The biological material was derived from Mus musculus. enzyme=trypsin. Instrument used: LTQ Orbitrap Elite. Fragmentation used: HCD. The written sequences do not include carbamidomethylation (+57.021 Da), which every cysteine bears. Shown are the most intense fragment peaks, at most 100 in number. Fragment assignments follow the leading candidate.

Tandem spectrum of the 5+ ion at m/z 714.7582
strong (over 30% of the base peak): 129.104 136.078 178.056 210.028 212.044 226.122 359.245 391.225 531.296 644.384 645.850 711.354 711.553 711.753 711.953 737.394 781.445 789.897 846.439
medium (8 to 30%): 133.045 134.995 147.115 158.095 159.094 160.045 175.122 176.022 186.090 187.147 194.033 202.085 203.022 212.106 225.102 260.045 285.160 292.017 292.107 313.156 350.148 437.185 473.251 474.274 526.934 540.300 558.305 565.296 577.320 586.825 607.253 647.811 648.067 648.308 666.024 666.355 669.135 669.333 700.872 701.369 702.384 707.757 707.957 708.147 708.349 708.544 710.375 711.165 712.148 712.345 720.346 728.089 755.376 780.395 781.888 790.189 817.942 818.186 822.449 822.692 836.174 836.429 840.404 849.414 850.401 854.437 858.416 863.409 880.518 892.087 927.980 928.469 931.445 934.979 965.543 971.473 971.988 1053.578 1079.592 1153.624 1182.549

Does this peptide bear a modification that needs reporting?
None to report.

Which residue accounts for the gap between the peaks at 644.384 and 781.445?
They sit 137.061 apart, and that matches histidine (H) (residue mass 137.059).

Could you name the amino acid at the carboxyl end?
That is arginine (R).

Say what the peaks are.
175.122: y1, 359.245: y3, 474.274: y4, 531.296: y5, 644.384: y6, 781.445: y7, 391.225: y7^2, 880.518: y8, 1153.624: y10, 577.320: y10^2, 645.850: y11^2, 789.897: y13^2, 526.934: y13^3, 846.439: y14^2, 927.980: y15^2, 863.409: y22^3, 755.376: b7, 1079.592: b10, 540.300: b10^2, 858.416: b16^2, 158.095: y1-NH3, 700.872: y12-H2O^2, 701.369: y12-NH3^2, 212.106: b2-H2O, 350.148: b3-NH3, 437.185: b4-NH3, 836.429: b8-H2O, 849.414: b16-H2O^2, 931.445: b17-NH3^2, 711.354: precursor-NH3^5, 313.156: int. PQS, 133.045: imm(C(cam)), 136.078: imm(Y), 711.553: precursor-NH3^5+i, 711.753: precursor-NH3^5+2i, 711.953: precursor-NH3^5+3i

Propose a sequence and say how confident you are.
QTHSSTIVKPQSSSCSYICQHCLVHLGDIAR
Estimated confidence: good, 90%
Also possible: none

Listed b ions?
b7, b10 and b16.

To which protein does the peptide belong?
Nonsense-mediated mRNA decay factor SMG7 (Smg7, Q5RJH6), residues 133 to 163.